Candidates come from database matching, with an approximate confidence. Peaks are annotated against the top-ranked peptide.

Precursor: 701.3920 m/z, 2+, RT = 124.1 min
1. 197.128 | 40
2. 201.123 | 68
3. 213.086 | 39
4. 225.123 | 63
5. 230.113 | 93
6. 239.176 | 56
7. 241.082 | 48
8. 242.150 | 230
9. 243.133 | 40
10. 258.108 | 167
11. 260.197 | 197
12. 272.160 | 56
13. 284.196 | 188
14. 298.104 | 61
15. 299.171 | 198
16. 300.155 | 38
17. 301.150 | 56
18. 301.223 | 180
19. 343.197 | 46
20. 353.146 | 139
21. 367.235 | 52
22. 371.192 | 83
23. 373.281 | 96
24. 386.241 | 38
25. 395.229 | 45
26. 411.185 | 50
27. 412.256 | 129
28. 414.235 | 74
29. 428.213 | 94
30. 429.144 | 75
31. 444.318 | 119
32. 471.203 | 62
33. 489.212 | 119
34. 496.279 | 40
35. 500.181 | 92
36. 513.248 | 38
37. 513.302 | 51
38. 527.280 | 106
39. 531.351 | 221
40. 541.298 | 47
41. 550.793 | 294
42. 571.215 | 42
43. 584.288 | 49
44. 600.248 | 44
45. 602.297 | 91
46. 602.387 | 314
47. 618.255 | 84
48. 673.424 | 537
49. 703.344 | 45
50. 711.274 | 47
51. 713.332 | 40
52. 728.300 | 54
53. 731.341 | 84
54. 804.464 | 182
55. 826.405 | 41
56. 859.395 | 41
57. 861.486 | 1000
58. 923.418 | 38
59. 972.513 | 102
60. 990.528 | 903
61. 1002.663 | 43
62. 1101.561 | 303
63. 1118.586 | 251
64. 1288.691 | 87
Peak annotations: 230.113 = internal AAS; 242.150 = internal LQ; 258.108 = internal QE; 260.197 = y2; 272.160 = internal SAI; 284.196 = b3; 299.171 = internal GLQ; 301.150 = internal AASA; 343.197 = internal ASAI; 371.192 = internal LQE; 373.281 = y3; 395.229 = b4-NH3; 412.256 = b4; 428.213 = internal GLQE; 444.318 = y4; 513.302 = a5; 531.351 = y5; 541.298 = b5; 550.793 = y11-H2O++; 602.387 = y6; 673.424 = y7; 804.464 = y8; 861.486 = y9; 972.513 = y10-H2O; 990.528 = y10; 1101.561 = y11-NH3; 1118.586 = y11; 1288.691 = y13
Proposed sequence: LGLQEGMAASAIIK 99%
Mods: none; Elemental formula: C61H108N16O19S; Mass error: -0.2 ppm; Matched intensity: 73%; Bonds covered: 11 of 13; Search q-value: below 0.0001; From protein: Molybdenum-pterin-binding protein (CT1765, Q8KBM1); Species: Chlorobaculum tepidum; Neutral mass: 1400.769 Da

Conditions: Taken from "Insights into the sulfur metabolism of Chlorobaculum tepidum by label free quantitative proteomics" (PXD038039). Sample species: Chlorobaculum tepidum TLS. Experimental condition: material: whole cell lysate; time: 40 hours post incubation. Digested with trypsin. Fragmented by HCD.